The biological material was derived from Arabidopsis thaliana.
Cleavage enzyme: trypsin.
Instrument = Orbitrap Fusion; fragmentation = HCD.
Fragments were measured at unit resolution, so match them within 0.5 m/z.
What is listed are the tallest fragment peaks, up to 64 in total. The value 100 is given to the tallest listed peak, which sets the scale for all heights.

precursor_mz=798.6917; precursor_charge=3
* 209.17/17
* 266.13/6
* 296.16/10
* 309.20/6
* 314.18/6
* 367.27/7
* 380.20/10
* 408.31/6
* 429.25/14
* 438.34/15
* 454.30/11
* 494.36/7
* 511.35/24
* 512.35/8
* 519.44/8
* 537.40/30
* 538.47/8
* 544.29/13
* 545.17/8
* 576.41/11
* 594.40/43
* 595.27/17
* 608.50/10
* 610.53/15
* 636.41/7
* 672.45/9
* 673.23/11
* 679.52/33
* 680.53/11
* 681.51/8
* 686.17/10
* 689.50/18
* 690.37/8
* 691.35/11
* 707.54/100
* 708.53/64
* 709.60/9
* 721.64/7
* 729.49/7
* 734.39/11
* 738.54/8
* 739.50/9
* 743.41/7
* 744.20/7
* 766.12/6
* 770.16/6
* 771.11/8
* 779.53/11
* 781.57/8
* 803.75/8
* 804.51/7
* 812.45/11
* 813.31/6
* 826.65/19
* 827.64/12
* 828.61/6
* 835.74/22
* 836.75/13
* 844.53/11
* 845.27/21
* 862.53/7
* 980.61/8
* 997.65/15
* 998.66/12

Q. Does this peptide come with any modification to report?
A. Yes, record oxidation on M14.

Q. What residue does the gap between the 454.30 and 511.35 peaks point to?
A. The two peaks differ by 57.05; this matches glycine (G), residue mass 57.02.

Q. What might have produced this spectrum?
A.
- AHGTAVGLPSEDDM[+15.9949]GNSEVGHNAL [0.99]

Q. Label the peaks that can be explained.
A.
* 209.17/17 b(2)
* 266.13/6 b(3)
* 296.16/10 ?
* 309.20/6 ?
* 314.18/6 ?
* 367.27/7 b(4)
* 380.20/10 ?
* 408.31/6 ?
* 429.25/14 ?
* 438.34/15 b(5)
* 454.30/11 y(4)
* 494.36/7 y(5)-NH3
* 511.35/24 y(5)
* 512.35/8 y(5) M+1
* 519.44/8 b(6)-H2O
* 537.40/30 b(6)
* 538.47/8 b(6) M+1
* 544.29/13 ?
* 545.17/8 ?
* 576.41/11 b(7)-H2O
* 594.40/43 b(7)
* 595.27/17 b(7) M+1
* 608.50/10 ?
* 610.53/15 y(6)
* 636.41/7 ?
* 672.45/9 ?
* 673.23/11 ?
* 679.52/33 a(8) or y(13)-NH3(2+)
* 680.53/11 ?
* 681.51/8 ?
* 686.17/10 ?
* 689.50/18 b(8)-H2O
* 690.37/8 ?
* 691.35/11 ?
* 707.54/100 b(8)
* 708.53/64 ?
* 709.60/9 ?
* 721.64/7 ?
* 729.49/7 ?
* 734.39/11 ?
* 738.54/8 ?
* 739.50/9 y(7)
* 743.41/7 y(14)-H2O(2+)
* 744.20/7 ?
* 766.12/6 ?
* 770.16/6 ?
* 771.11/8 ?
* 779.53/11 ?
* 781.57/8 ?
* 803.75/8 ?
* 804.51/7 ?
* 812.45/11 ?
* 813.31/6 ?
* 826.65/19 y(8)
* 827.64/12 y(8) M+1
* 828.61/6 ?
* 835.74/22 ?
* 836.75/13 ?
* 844.53/11 y(16)(2+)
* 845.27/21 ?
* 862.53/7 ?
* 980.61/8 y(10)-NH3
* 997.65/15 y(10)
* 998.66/12 ?

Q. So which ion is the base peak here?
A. The ion b(8) gives the peak at m/z 707.54; it corresponds to the first 8 residues (AHGTAVGL), charge 1+.

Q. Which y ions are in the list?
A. y4, y5, y6, y7, y8, y10 and y16.